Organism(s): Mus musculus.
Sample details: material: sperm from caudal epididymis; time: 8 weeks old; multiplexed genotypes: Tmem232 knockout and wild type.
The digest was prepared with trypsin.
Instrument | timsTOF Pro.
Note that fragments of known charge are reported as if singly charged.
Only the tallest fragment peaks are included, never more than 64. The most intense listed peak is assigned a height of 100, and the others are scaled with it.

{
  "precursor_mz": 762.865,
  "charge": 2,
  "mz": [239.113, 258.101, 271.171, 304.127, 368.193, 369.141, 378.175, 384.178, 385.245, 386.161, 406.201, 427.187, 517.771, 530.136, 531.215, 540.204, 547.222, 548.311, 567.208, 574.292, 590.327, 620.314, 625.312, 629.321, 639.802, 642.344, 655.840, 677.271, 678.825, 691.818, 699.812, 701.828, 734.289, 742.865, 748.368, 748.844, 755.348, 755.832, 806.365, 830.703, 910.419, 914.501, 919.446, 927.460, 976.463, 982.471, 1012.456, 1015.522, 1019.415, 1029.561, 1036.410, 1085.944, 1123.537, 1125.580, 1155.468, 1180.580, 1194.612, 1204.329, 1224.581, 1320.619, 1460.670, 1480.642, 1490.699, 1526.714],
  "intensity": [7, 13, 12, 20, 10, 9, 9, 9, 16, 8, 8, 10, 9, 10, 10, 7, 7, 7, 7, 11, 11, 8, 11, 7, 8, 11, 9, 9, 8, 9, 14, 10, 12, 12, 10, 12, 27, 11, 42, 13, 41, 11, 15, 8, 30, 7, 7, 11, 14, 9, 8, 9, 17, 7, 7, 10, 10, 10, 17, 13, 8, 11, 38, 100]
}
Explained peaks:
806.37: y7
976.46: y9
1123.54: y10
919.45: y8
1320.62: y12-H2O
Putative peptide: VSQSFGLQTASEDR - highly likely, 90%
Calculated mass: 1523.7216 Da
Intensity explained: 14%
Bonds covered: 4 of 13
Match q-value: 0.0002
Source protein: Vacuolar protein sorting 13D (Vps13d, B1ART2)
Protein positions: 583-596
Taxon: Mus musculus
Order not fixed by the main ion series: V1-S4, Q8-R14